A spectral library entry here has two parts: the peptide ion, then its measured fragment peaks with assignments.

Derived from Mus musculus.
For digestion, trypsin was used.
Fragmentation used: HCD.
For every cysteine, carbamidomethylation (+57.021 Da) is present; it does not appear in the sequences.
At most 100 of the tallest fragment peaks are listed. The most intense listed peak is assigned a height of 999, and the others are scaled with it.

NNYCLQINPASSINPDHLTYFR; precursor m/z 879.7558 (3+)
184.0710 45
201.1235 42
212.0669 79 b2-NH3
212.1030 38
228.1343 39
229.0935 207 b2
242.1501 55
244.1650 33
245.0765 77
251.1497 35
278.1497 171
324.1013 35
344.1438 134
349.2240 81
371.2029 90
375.1263 53 b3-NH3
377.2186 270
392.1554 173 b3
398.2186 38
402.1798 60 int(CLQ)
443.2137 68
485.2509 33 y3
492.2448 283
514.2841 34
515.2528 36
524.7649 32 y8++
535.1573 30 b4-NH3
552.1865 46 b4
570.2806 34
586.3018 57 y4
593.2914 41
598.3514 47
621.2885 477
628.3239 34
672.7711 33
699.3726 30
706.3133 67
708.2935 34
713.3551 38
720.3560 204
725.3672 56 y12++
725.8547 30
743.4133 40
793.3449 61
801.3846 33
809.4051 296 y14++
811.3745 33
816.4077 32
826.9305 40
827.4214 43
836.4446 122 y6
842.4039 37
847.4948 53
848.9030 33
857.9114 60 y15-NH3++
858.4280 72
861.4176 38
862.4395 88
863.4556 39
866.4287 158 y15++
870.4656 67
870.9460 73
871.4478 94
871.9160 46
874.4125 40
921.4365 56
922.9658 73 y16++
923.4679 90 y16++ isotope
928.4430 34
939.4520 999
960.4824 32
968.4902 42
970.4689 34
978.4889 75 y17-NH3++
986.5219 122
987.0010 67 y17++
987.5067 93 y17++ isotope
988.4886 39
1020.5012 48
1038.5221 336
1043.5425 63 y18++
1048.5220 247 y8
1050.5153 37
1123.5677 64 y19++
1137.5946 125
1139.5615 37
1162.5685 189 y9
1163.5557 106
1205.5970 45
1248.6011 30
1266.6249 59
1275.6357 42
1360.7644 45
1362.6849 80 y11
1381.6581 127
1433.5898 33
1449.7153 87 y12
1617.8060 146 y14
1619.7865 59
1731.8324 57 y15
P(correct): 99%

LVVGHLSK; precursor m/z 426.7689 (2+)
60.0451 32 Imm-S
70.0658 273
72.0814 363 Imm-V
74.0607 48
84.0449 72
84.0813 274 Imm-K-NH3
86.0969 858 Imm-L/I
88.0396 42
95.0608 39
102.0552 44
110.0715 291 Imm-H
112.0869 47
113.0710 34
115.0867 37
120.0809 263
123.1171 48
125.0710 35
128.1071 29
129.1022 400 y1-H2O
129.1122 29
130.0863 157 y1-NH3
136.0756 196
141.1020 30
143.1177 82
147.1125 283 y1
152.0824 31
158.0926 57
165.0588 60
165.1024 30
167.0809 39
169.0969 30
169.1336 32
171.1128 55
171.1491 34
173.1284 175
175.1187 241
178.0533 32
181.0966 30
183.1131 30
185.0925 38
185.1646 999 a2
197.0298 472
197.0492 33
197.1275 97
199.1442 35
201.1234 70
210.0247 54
213.1594 356 b2
216.1465 158
218.1499 33
226.1544 47
230.1131 180
232.1405 30
234.1450 73 y2
241.1543 45
242.1129 80
244.1357 29
244.1645 154
251.1492 61
253.0744 128
272.1713 39
281.0698 135
282.1198 29
284.1870 33
294.1553 196 int(VGH)
308.1714 76 int(GHL)
311.1567 38
313.1505 75
320.6928 103 y6++
331.1960 72
339.1516 43
347.2289 75 y3
355.1989 36
360.1600 63
362.7585 77
369.1660 128
369.7655 30
370.2266 35 y7++
379.2454 60
387.6566 40
395.2031 31 int(GHLS)
396.6649 60
397.1613 60
407.2387 156 int(VGHL)
408.2263 51
409.1623 70
409.2206 120
410.1097 138
417.6706 147
418.2345 35
484.2870 59 y4
494.2711 50
506.3047 31 b5
523.1995 36
541.3110 151 y5
573.3222 39
592.2145 51
640.3758 378 y6
652.3204 33
739.4485 41 y7
P(correct): 99%

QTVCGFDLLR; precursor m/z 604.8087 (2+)
84.0449 182 Imm-Q-NH3
84.0813 277
86.0969 999 Imm-L/I
87.0554 57
101.0713 170 a1
102.0552 124
110.0716 205
120.0809 748 Imm-F
123.1168 213
128.1068 107
129.0656 52
129.1022 481
130.0864 139
131.0814 66
133.0430 184 Imm-C(cam)
136.0757 788
140.0702 47
141.0654 48
143.0940 60
143.1176 55
147.1127 220
155.0813 52
158.0924 50 y1-NH3
159.0916 65
169.0970 60
169.1332 98
173.0918 61
173.1285 78
175.1189 389 y1
181.0971 48
183.1127 49
183.1489 76
184.1082 98
184.1326 48
185.0911 85
185.1646 95
187.1437 70
197.1281 97
199.1073 93
199.1807 52
200.1386 71
201.1230 309
202.1055 276
212.1027 176 b2-H2O
213.0867 77 b2-NH3
213.1596 55
215.1390 74
216.1245 74
226.1184 74
226.1548 53
227.1015 86
229.1172 120
230.1138 101 b2
233.1641 86
237.1250 63
244.1290 70
244.1650 48
254.1135 65
261.1595 54
272.1293 64
284.1888 84
284.6826 118
288.2017 80 y2
294.1449 60
307.1431 69
311.1708 65 b3-H2O
325.7218 49
343.2331 55
346.1835 278
354.6869 118
356.1447 54
401.2861 131 y3
403.2138 76
430.2106 48
440.7218 73 y7++
485.2839 66
492.2193 52
509.2459 269
513.2777 52
516.2365 50
516.3127 82 y4
548.7752 192
566.2695 68
577.2803 75
586.7936 47
595.3336 77
595.8027 315 precursor-H2O++
598.3683 167
610.2963 141
611.3109 158
711.4409 51
720.4048 314 y6
723.3667 47
724.3595 65
747.4347 49
823.3944 74
838.3909 70
880.4334 260 y7
918.4922 47
979.5026 128 y8
P(correct): 99%

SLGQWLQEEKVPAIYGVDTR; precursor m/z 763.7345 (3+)
159.0760 29
159.0914 57 Imm-W
169.0610 79
169.0967 116 int(PA)
173.1284 502 a2
175.1190 125 y1
186.0876 57 int(GQ)
187.0716 51
187.1441 57
199.0710 31 int(DT-H2O)
201.1232 190 b2
207.1127 56
217.0813 36 int(DT)
235.1080 49
240.1340 54 b3-H2O
258.1452 58 b3
270.1228 29
275.1702 62
276.1664 421 y2
282.1800 59 int(PAI)
288.1330 29
288.2030 80
298.1172 39
316.1288 119
334.1391 40
369.1777 29 b4-NH3
372.1654 53 int(GQW)
385.1472 32
386.2042 57 b4
391.1929 29 y3
403.1597 69
421.1707 44
435.2706 84
485.2490 29 int(LGQW)
496.2626 132 y9++
497.2448 35
514.1938 40
515.2479 42 int(QEEK)
532.2058 52
544.2863 30 a5
547.2833 205 y5
554.2750 29 b5-H2O
564.3129 51
571.3187 30
572.2866 58 b5
597.2900 38
614.3170 44
628.3273 33
678.3573 221
685.3779 63
710.3453 368 y6
716.3568 36
727.4033 58
735.2914 32
791.4493 58
792.4359 37
793.9019 30
794.4060 57 y14-NH3++
802.9180 42 y14++
803.4168 50 y14++ isotope
811.4442 36
813.4216 32 b7
814.4169 53
823.4290 180 y7
831.4270 29
848.4623 473
859.4608 82 y15++
894.4673 144 y8
910.4948 30
913.4777 69
942.4655 35 b8
944.4875 33
952.4980 146 y16++
958.4958 37
959.4930 100
976.5201 310
979.4713 30
991.5193 999 y9
1036.5219 44 y18-NH3++
1037.5500 81
1045.0377 195 y18++
1055.6023 73
1056.1199 77
1057.5713 30
1070.5265 35
1071.5165 81 b9
1081.5441 32
1088.5372 33
1090.5858 111 y10
1091.6041 64
1098.5553 110
1105.5631 155
1175.5571 41
1192.5985 209
1199.5894 37
1218.6672 38
1281.6525 36 b11-NH3
1298.6769 129 b11
1339.6556 37
1476.7526 30 y13
P(correct): 99%

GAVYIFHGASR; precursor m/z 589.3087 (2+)
84.0451 133
84.0815 298
86.0970 900 Imm-L/I
101.0712 193 a2
102.0555 167
105.0662 704
110.0716 537 Imm-H
120.0811 429 Imm-F
127.0866 75
128.1070 256
129.0662 84 b2
129.1023 757
130.0865 342
136.0758 491 Imm-Y
141.0662 76
143.1180 138
147.1128 755
155.0822 72
164.0346 88
171.0764 78
173.1285 102
175.1192 308 y1
178.0525 73
181.0606 353
181.0977 107
183.1125 156
183.1491 73
187.1090 72
197.1281 75
199.0716 244
200.1396 76 a3
201.1237 167
204.1344 281
213.0872 72
216.0982 595 int(GAS)
216.7761 91
216.8008 145
228.1344 589 b3
229.1176 530
235.1451 75
245.1647 103
246.1807 139
249.1598 149
260.1967 353
263.1405 109
264.1387 107 y5++
273.1606 216
278.1140 93
291.1708 137
301.1551 107
302.8297 113
328.1873 398
329.1897 583
337.6722 152 y6++
347.6850 459
352.1985 93
359.2666 137
360.2684 256
363.2030 115 a4
390.2103 347 y4
391.1989 237 b4
394.2153 139 y7++
412.2317 93
414.2782 70
420.2068 100
429.7026 264
442.2739 99
447.5798 194
447.9152 110
452.2461 100
456.2254 136
465.7379 85
474.7425 87
475.7465 228 y8++
480.8029 128
504.2771 71 b5
525.2798 121 y9++
527.2713 426 y5
556.7943 171
557.2887 91
571.2677 74
579.7757 92
580.2905 109
597.3088 204
608.3369 76
622.2508 177
627.2556 99
650.3710 136
661.8589 128
670.8640 999
674.3378 822 y6
694.3630 489
721.3356 238
726.3257 153
787.4211 506 y7
819.3960 119
855.3647 326
858.3920 252
950.4819 361 y8
1095.5417 73
P(correct): 99%